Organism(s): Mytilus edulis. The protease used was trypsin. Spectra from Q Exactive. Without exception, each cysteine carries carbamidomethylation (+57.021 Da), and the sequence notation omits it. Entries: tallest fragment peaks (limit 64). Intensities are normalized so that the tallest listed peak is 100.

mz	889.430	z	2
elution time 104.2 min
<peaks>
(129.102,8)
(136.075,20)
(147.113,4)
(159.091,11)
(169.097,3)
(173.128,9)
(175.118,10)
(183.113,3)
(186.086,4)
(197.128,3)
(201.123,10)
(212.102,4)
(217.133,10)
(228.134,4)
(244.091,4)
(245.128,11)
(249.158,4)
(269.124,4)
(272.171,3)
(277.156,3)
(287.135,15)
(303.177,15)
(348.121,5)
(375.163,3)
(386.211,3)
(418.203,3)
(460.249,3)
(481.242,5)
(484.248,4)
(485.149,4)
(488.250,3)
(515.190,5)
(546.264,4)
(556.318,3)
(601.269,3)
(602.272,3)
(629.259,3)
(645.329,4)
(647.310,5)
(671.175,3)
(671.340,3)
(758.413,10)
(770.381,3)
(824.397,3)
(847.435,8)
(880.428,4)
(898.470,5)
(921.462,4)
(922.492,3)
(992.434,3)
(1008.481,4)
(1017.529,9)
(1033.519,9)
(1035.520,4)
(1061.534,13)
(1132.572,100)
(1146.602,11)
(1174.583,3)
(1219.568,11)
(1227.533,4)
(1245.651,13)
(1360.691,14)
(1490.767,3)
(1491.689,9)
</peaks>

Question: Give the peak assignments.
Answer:
175.118: y1 +R
303.177: y3 +AG
418.203: y4 +D
546.264: y5 +Q
645.329: y6 +V
758.413: y7 +L
1035.520: y9 +NY
1132.572: y10 +P
1245.651: y11 +L
1360.691: y12 +D
186.086: b2 +AN
287.135: b3 +T
269.124: b3-H2O
515.190: b5-H2O
629.259: b6-NH3
880.428: prec-H2O++
212.102: internal PN
228.134: internal VQ
244.091: internal QD
249.158: internal YL-CO
277.156: internal YL
348.121: internal TMD
375.163: internal PNY
488.250: internal LPNY
136.075: imm Y

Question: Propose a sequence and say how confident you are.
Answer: ANTMDLPNYLVQDAGR
Assignment confidence: 0.99
Next best: none

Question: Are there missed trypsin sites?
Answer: Missed sites: 0.

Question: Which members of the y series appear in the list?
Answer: y1, y3, y4, y5, y6, y7, y9, y10, y11 and y12.